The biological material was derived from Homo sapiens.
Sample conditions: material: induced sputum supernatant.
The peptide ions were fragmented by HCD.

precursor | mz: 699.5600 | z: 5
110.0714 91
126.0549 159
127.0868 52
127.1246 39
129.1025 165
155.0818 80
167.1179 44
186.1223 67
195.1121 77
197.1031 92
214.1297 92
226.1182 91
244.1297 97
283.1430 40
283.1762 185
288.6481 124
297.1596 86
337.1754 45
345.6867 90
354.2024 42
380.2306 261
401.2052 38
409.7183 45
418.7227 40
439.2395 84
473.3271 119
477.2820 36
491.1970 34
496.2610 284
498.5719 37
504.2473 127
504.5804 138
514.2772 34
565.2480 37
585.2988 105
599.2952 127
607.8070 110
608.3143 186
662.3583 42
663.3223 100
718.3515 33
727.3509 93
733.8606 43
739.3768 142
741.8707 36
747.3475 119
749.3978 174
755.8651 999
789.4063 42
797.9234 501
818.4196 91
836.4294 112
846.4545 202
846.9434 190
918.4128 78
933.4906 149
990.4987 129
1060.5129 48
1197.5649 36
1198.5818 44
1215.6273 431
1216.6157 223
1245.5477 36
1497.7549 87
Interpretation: GRPQGPPQQGGHQQGPPPPPPGKPQGPPPQGGRPQ as its M+1 isotope - 90%
Modified residues: none
Molecular formula: C152H234N52O44
Matched intensity: 79%
Bond coverage: 21 of 34
Protein match: Salivary acidic proline-rich phosphoprotein 1/2 (PRH1, P02810)
Neutral mass: 3492.764 Da (M+1 peak)
Peak identities: 244.13 y2 | 514.28 y5 | 739.38 y7 | 836.43 y8 | 418.72 y8^2+ | 933.49 y9 | 990.50 y10 | 1215.63 y12 | 608.31 y12^2+ | 749.40 y15^2+ | 797.92 y16^2+ | 846.45 y17^2+ | 214.13 b2 | 439.24 b4 | 496.26 b5 | 297.16 b6^2+ | 345.69 b7^2+ | 818.42 b8 | 409.72 b8^2+ | 1060.51 b11 | 1197.56 b12 | 599.30 b12^2+ | 663.32 b13^2+ | 727.35 b14^2+ | 755.87 b15^2+ | 504.25 b15^3+ | 226.12 y2-18 | 1198.58 y12-17 | 789.41 y16-17^2+ | 197.10 b2-17 | 288.65 b6-17^2+ | 337.18 b7-17^2+ | 401.21 b8-17^2+ | 718.35 b14-18^2+ | 747.35 b15-17^2+ | 127.09 internal-GP-28 | 155.08 internal-GP | 167.12 internal-PP-28 | 186.12 internal-GK | 195.11 internal-PP | 283.18 internal-PGK | 380.23 internal-PPGK | 477.28 internal-PPPGK | 110.07 immonium H | 504.58 b15^3+ iso1